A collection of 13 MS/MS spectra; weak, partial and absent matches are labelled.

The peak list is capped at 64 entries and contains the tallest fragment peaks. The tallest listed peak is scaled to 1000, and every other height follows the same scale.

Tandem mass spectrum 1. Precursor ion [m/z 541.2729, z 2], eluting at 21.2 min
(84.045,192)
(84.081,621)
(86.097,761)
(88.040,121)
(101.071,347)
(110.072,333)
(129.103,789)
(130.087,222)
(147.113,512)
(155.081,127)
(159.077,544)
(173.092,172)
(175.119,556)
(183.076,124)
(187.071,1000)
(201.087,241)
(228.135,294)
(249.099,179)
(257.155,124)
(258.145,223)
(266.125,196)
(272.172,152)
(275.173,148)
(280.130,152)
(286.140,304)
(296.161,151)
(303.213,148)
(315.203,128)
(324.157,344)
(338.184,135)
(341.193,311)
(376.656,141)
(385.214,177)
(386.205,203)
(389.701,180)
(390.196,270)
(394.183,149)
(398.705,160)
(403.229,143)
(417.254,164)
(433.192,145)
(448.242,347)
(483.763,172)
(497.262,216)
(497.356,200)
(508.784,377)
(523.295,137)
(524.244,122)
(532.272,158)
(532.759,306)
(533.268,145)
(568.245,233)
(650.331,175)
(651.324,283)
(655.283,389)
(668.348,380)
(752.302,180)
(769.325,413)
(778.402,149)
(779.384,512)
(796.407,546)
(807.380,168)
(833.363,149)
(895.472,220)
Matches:
  DAVQQHQQK, 99%
Identified fragments: y1 147.113, y2 275.173, y3 403.229, y5 668.348, y6 796.407, y6++ 398.705, y7 895.472, y7++ 448.242, y8++ 483.763, b2 187.071, b3 286.140, b7 807.380, y1-H2O 129.103, y1-NH3 130.087, y3-NH3 386.205, y5-NH3 651.324, y6-NH3 779.384, y6-NH3++ 390.196, b5-H2O 524.244, a1 88.040, a2 159.077, a3 258.145, p-H2O++ 532.272, p-NH3++ 532.759, VQ internal 228.135, QH internal 266.125, QQH internal 394.183, imm. Q-NH3 84.045, imm. K-NH3 84.081, imm. Q 101.071, imm. H 110.072

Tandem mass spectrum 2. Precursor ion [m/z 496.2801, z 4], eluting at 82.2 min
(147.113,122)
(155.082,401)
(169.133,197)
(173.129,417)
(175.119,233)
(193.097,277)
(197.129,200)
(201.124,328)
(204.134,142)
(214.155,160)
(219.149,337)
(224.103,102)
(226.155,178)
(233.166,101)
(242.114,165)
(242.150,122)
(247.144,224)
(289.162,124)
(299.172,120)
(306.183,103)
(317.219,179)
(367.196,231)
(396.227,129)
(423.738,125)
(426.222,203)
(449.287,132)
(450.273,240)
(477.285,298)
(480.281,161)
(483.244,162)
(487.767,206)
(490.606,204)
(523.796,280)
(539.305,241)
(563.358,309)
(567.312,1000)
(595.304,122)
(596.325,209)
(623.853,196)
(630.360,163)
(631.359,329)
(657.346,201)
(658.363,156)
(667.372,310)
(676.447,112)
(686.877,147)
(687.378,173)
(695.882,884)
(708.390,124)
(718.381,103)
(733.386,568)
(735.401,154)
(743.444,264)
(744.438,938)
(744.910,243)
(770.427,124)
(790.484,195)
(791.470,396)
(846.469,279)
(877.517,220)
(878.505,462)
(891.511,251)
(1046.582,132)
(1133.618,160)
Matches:
  QIGPVPGSLSSLLH[+57.0215]LHNR, 40%
  QIGPVPGSLSSLLHLH[+57.0215]NR, 35%
Identified fragments, taking the likeliest candidate: y1 175.119, y2 289.162, y3 426.222, y4 539.305, y5 733.386, y5++ 367.196, y6 846.469, y6++ 423.738, y7++ 480.281, y8 1046.582, y8++ 523.796, y9 1133.618, y9++ 567.312, y10++ 623.853, y11++ 667.372, y12++ 695.882, b2 242.150, b3 299.172, b4 396.227, y11-H2O++ 658.363, y12-H2O++ 686.877, y13-H2O++ 735.401, b5-H2O 477.285, b7-H2O 631.359, b15-NH3++ 770.427, a2 214.155, GP internal 155.082, PV-CO internal 169.133, SL-CO internal 173.129, PV internal 197.129, SL internal 201.124, PGS-H2O internal 224.103, PGS internal 242.114, y12-H2O++ 13C 687.378

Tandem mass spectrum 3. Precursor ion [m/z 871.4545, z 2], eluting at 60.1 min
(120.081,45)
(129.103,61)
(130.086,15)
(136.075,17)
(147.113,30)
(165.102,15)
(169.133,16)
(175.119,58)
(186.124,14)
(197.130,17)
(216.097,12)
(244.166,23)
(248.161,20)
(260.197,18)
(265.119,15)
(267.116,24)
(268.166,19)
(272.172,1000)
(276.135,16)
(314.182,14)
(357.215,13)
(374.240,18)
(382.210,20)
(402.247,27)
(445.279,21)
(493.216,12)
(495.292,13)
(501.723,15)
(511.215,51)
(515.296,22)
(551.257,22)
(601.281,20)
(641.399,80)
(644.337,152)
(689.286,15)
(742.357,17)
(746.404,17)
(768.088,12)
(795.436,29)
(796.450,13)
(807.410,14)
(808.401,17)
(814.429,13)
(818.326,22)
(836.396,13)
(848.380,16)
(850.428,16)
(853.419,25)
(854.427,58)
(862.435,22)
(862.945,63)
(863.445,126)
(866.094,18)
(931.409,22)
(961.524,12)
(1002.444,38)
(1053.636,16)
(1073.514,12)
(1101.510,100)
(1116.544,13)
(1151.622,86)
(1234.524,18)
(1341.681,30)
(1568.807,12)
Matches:
  NH[+57.0215]DHQEIAVPVANLK, 35%
  NHDH[+57.0215]QEIAVPVANLK, 25%
  [+57.0215]-NHDHQEIAVPVANLK, 5%
Identified fragments, taking the likeliest candidate: y1 147.113, y2 260.197, y3 374.240, y4 445.279, y6 641.399, y10 1053.636, y14++ 814.429, b5 689.286, b6 818.326, b7 931.409, b8 1002.444, b8++ 501.723, b9 1101.510, b9++ 551.257, y1-H2O 129.103, y1-NH3 130.086, y3-NH3 357.215, b8-NH3++ 493.216, a9 1073.514, p-H2O++ 862.435, p-NH3++ 862.945, p-NH3++ 13C 863.445

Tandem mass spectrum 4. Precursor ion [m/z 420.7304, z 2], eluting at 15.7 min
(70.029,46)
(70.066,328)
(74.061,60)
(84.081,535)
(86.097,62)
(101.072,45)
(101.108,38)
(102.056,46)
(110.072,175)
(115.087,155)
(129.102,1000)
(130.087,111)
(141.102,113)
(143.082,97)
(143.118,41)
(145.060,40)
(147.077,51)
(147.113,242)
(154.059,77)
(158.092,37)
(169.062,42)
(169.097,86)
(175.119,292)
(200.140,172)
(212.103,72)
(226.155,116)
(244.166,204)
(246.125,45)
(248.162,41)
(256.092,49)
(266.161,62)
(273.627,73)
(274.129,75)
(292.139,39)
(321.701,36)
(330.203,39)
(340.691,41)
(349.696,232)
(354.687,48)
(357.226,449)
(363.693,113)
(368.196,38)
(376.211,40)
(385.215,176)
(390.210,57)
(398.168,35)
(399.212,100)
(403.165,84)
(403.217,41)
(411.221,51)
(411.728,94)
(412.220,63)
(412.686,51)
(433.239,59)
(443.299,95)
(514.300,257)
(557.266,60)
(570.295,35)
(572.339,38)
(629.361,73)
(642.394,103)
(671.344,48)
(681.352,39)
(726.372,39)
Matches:
  AAS[-18.0106]GEAKPK, 90%
Identified fragments: y1 147.113, y2 244.166, y4 443.299, y5 572.339, y6 629.361, y7++ 349.696, y8++ 385.215, b2 143.082, b3 212.103, b5 398.168, y1-H2O 129.102, y1-NH3 130.087, y2-H2O 226.155, y7-NH3 681.352, y7-H2O++ 340.691, y8-H2O++ 376.211, a2 115.087, p-H2O++ 411.728, p-NH3++ 412.220, S[-18.0106]GE internal 256.092, imm. P 70.066, imm. K-NH3 84.081, imm. K 101.108, imm. E 102.056

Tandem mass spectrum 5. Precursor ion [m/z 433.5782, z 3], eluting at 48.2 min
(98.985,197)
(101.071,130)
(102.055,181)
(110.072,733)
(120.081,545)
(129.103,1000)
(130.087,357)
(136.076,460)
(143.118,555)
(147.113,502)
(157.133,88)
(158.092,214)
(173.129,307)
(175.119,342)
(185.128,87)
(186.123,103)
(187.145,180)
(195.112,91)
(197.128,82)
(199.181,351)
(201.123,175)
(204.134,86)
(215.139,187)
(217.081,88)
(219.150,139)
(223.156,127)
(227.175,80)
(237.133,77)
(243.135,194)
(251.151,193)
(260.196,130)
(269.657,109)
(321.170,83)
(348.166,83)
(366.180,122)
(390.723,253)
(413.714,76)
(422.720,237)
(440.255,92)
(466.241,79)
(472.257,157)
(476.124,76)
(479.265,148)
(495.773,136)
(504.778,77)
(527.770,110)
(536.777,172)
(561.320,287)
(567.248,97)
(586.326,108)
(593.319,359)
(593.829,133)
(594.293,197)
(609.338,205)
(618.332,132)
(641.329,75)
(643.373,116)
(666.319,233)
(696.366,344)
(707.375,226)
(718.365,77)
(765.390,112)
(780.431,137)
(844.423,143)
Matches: no peptide assigned

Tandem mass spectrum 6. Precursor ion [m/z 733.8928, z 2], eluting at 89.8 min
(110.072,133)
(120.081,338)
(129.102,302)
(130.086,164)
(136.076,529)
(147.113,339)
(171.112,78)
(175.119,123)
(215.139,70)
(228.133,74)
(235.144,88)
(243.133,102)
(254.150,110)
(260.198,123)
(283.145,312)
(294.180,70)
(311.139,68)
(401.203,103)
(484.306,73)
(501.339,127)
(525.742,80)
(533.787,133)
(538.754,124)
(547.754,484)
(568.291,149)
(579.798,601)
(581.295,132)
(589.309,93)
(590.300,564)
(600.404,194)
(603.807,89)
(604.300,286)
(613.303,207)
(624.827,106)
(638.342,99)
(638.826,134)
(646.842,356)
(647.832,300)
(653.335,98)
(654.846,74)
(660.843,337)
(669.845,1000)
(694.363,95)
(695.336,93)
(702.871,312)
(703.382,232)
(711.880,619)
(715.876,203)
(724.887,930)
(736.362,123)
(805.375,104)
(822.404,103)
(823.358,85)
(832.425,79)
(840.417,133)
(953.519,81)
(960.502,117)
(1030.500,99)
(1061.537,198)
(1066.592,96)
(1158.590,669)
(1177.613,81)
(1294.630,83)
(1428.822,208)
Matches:
  GTIEILSDVQLIK and a calcium ion in place of two protons (+37.947 Da), position not fixed by the fragments, 90%
Identified fragments: y1 147.113, y2 260.198, y4 501.339, y5 600.404, y7 840.417, y9 1066.592, y9++ 533.787, y11++ 654.846, b4 401.203, y1-H2O 129.102, y1-NH3 130.086, y4-NH3 484.306, y6-NH3 736.362, y7-H2O 822.404, y10-H2O 1177.613, y10-H2O++ 589.309, b3-H2O 254.150, p-H2O++ 724.887

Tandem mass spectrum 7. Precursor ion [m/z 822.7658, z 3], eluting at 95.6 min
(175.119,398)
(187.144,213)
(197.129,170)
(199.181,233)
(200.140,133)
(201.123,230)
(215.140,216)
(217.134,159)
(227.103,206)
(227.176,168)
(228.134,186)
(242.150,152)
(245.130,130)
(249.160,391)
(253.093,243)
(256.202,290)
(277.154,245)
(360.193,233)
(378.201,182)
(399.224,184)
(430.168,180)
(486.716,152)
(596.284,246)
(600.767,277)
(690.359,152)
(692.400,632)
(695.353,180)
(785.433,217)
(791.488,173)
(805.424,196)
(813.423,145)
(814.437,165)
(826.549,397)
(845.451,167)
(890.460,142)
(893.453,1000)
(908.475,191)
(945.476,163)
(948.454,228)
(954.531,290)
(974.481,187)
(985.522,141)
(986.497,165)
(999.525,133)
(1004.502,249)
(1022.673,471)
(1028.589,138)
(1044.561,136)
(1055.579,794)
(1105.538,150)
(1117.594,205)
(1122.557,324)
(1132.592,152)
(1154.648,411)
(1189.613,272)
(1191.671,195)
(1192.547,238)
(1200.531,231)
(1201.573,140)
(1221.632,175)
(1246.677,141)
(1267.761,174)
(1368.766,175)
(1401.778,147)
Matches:
  LLD[+57.0215]FGSLSNLQVTQPTVGMNFK, 25%
  [+57.0215]-LLDFGSLSNLQVTQPTVGMNFK, 15%
Identified fragments, taking the likeliest candidate: y5 596.284, y6 695.353, y8 893.453, y10 1122.557, y11 1221.632, b2 227.176, b3 399.224, b8 890.460, b9 1004.502, b10 1117.594, y2-NH3 277.154, y10-NH3 1105.538, b9-H2O 986.497, a2 199.181

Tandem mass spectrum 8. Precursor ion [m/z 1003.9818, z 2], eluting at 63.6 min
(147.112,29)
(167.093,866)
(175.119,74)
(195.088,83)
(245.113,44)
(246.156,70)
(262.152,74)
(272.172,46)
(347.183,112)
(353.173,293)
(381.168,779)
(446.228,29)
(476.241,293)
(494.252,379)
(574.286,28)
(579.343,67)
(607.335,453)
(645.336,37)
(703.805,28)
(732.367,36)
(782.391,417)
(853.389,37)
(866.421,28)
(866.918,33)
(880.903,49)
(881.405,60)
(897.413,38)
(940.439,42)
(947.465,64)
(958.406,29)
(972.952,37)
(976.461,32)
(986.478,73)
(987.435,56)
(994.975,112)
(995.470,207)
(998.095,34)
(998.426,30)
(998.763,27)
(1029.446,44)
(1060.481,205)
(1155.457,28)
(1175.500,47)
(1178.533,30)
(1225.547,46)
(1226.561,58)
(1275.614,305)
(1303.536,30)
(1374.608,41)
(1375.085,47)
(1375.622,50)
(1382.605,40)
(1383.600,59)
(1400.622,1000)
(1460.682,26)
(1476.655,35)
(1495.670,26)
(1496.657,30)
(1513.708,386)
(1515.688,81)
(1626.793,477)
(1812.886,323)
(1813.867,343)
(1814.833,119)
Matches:
  [+57.0215]-HWILPQDYDHAQAEAR, 65%
  H[+57.0215]WILPQDYDHAQAEAR, 25%
Identified fragments, taking the likeliest candidate: y1 175.119, y2 246.156, y5 574.286, y6 645.336, y7 782.391, y8 897.413, y9 1060.481, y10 1175.500, y12 1400.622, y13 1513.708, y14 1626.793, y15 1812.886, b1 195.088, b2 381.168, b3 494.252, b4 607.335, b7 947.465, b9 1225.547, b14++ 881.405, y12-H2O 1382.605, y12-NH3 1383.600, y13-NH3 1496.657, b3-H2O 476.241, b15-H2O 1814.833, a1 167.093, a2 353.173, a4 579.343, p-H2O++ 994.975, p-NH3++ 995.470, b9 13C 1226.561

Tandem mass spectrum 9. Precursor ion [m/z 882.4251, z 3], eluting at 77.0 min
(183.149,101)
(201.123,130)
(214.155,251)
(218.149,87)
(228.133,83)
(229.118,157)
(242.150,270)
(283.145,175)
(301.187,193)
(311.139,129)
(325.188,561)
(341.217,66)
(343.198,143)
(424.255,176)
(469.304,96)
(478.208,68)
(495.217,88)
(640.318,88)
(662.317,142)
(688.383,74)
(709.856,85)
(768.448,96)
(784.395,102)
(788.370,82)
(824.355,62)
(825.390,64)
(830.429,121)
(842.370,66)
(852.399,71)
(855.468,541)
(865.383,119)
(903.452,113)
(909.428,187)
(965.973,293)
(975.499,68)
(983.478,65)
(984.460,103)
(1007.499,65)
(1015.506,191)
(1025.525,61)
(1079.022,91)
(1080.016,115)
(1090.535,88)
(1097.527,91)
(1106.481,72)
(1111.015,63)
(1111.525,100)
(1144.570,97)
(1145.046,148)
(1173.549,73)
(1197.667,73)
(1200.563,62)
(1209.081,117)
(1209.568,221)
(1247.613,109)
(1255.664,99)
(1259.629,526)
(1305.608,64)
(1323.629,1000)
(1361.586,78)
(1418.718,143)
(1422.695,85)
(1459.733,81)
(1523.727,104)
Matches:
  VEEEEVLNQVEQLRVEEDEC[+71.0371]R, 40%
Identified fragments: y3 478.208, y8 1106.481, y12++ 788.370, y13++ 852.399, y14++ 909.428, y15++ 965.973, y16++ 1015.506, y17++ 1080.016, y19++ 1209.081, b2 229.118, y19-NH3++ 1200.563, a2 201.123

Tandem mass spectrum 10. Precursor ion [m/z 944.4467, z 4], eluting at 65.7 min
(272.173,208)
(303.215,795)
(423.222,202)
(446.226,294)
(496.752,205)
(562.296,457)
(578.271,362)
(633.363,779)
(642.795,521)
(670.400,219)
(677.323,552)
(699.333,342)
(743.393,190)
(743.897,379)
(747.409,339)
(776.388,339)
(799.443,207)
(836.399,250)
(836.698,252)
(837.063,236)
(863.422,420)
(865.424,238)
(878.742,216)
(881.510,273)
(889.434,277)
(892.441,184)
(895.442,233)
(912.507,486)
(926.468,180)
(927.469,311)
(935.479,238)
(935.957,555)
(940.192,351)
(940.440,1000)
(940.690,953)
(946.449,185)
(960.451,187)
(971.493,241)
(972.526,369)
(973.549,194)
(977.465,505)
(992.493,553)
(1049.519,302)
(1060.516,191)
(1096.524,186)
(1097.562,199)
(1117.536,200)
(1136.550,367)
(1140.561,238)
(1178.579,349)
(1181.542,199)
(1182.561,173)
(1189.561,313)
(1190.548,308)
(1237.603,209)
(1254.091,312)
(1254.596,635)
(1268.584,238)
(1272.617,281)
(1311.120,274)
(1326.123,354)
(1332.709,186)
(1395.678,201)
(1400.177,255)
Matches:
  R[+14.0157]PLGFGSC[+57.0215]HEELYSSRPYGALDSGFNSVDSGDKR, 30%
Identified fragments: y2 303.215, y5 562.296, y6 677.323, y7 776.388, y8 863.422, y9 977.465, y11 1181.542, y12 1268.584, y22++ 1189.561, b8 889.434, b10++ 578.271, b11++ 642.795, b12++ 699.333, b22++ 1254.091, b22+++ 836.399, b24++ 1326.123, p-NH3++++ 940.192, p-NH3++++ 13C 940.440, p-NH3++++ 13C2 940.690, b22++ 13C 1254.596

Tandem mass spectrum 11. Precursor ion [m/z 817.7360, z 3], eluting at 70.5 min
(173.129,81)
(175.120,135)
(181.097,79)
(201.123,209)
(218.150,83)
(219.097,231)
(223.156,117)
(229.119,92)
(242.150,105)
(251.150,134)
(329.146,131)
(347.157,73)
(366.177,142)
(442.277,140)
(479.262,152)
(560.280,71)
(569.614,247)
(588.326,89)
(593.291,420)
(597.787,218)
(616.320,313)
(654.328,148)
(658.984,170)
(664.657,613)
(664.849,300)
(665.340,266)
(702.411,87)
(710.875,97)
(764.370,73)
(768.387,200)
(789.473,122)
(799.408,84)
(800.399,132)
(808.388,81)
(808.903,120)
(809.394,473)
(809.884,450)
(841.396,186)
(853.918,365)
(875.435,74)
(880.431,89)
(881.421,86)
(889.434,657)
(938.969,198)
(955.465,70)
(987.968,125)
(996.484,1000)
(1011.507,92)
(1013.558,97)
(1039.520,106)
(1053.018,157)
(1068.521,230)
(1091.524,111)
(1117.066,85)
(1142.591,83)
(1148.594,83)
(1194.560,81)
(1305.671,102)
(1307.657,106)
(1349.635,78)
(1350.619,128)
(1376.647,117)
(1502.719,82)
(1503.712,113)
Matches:
  HIDIHPENTHILDGNAVDLQAE, 99%
Identified fragments: y2 219.097, y3 347.157, b2 251.150, b3 366.177, b4 479.262, b5 616.320, b10 1194.560, b10++ 597.787, b11 1307.657, b11++ 654.328, b12++ 710.875, b13++ 768.387, b15++ 853.918, b16++ 889.434, b17++ 938.969, b18++ 996.484, b19++ 1053.018, b20++ 1117.066, y3-H2O 329.146, b16-H2O++ 880.431, b18-NH3++ 987.968, a2 223.156, a5 588.326, ID-CO internal 201.123, ID internal 229.119, LQ internal 242.150

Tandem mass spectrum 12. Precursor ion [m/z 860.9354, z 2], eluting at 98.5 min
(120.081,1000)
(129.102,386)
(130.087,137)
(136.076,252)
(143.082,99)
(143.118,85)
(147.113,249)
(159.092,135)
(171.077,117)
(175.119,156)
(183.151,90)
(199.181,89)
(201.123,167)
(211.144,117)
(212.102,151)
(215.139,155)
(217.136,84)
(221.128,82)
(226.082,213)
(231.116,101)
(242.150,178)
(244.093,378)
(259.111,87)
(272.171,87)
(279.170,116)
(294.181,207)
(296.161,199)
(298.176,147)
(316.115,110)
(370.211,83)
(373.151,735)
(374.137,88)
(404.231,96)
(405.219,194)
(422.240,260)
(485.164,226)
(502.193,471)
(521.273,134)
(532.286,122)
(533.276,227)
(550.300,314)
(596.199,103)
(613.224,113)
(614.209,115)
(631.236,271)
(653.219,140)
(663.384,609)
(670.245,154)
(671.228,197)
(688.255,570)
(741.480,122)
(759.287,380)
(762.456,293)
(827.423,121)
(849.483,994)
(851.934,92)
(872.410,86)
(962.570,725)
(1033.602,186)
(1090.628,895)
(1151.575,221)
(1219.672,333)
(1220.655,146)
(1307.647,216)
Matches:
  [-18.0106]-EFNEEGALSVLQQFK, 75%
Identified fragments: y1 147.113, y2 294.181, y3 422.240, y4 550.300, y5 663.384, y6 762.456, y7 849.483, y8 962.570, y9 1033.602, y10 1090.628, y11 1219.672, b2 259.111, b3 373.151, b4 502.193, b5 631.236, b6 688.255, b7 759.287, y1-H2O 129.102, y1-NH3 130.087, y3-H2O 404.231, y3-NH3 405.219, y4-H2O 532.286, y4-NH3 533.276, b4-NH3 485.164, b5-H2O 613.224, b5-NH3 614.209, b6-H2O 670.245, b6-NH3 671.228, a2 231.116, p-H2O++ 851.934, LS internal 201.123, NE-H2O internal 226.082, LQ internal 242.150, NE internal 244.093, EEG internal 316.115, LQQ internal 370.211, imm. F 120.081

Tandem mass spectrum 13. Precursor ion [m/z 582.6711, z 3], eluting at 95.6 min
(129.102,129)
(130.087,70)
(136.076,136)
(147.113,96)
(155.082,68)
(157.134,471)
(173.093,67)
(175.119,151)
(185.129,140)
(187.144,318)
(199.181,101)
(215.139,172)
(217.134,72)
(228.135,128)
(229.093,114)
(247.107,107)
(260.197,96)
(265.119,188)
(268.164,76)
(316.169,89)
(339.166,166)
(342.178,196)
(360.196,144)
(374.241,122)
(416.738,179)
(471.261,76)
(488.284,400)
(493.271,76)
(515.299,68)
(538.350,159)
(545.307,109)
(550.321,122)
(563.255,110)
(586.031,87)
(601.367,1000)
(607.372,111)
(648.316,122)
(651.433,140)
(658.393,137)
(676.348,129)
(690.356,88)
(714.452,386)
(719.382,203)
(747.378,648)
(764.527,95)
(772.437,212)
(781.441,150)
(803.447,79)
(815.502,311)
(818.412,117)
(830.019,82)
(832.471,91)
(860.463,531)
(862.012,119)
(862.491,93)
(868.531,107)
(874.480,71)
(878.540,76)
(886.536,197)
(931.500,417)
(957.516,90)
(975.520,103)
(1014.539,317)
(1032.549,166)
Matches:
  AIGPH[+57.0215]DVLATLLNNLK, 60%
  AIGPHD[+57.0215]VLATLLNNLK, 15%
Identified fragments, taking the likeliest candidate: y1 147.113, y2 260.197, y3 374.241, y4 488.284, y5 601.367, y6 714.452, y7 815.502, y8 886.536, y14++ 781.441, b2 185.129, b6 648.316, b7 747.378, b8 860.463, b9 931.500, b10 1032.549, y1-H2O 129.102, y1-NH3 130.087, y4-NH3 471.261, y8-H2O 868.531, y14-H2O++ 772.437, b10-H2O 1014.539, a2 157.134, a7 719.382, a8 832.471, GP internal 155.082, AT internal 173.093, TL-CO internal 187.144, TL internal 215.139, LN internal 228.135, NN internal 229.093, IGP internal 268.164, LNN internal 342.178, PH[+57.0215]DVLA internal 690.356

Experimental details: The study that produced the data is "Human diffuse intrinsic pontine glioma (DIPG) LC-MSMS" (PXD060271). Biological source: Homo sapiens. Conditions of this sample: material: cells; extract: anti-Flag immunoprecipitation. Protease: trypsin. Run on Q Exactive HF, fragmented with HCD.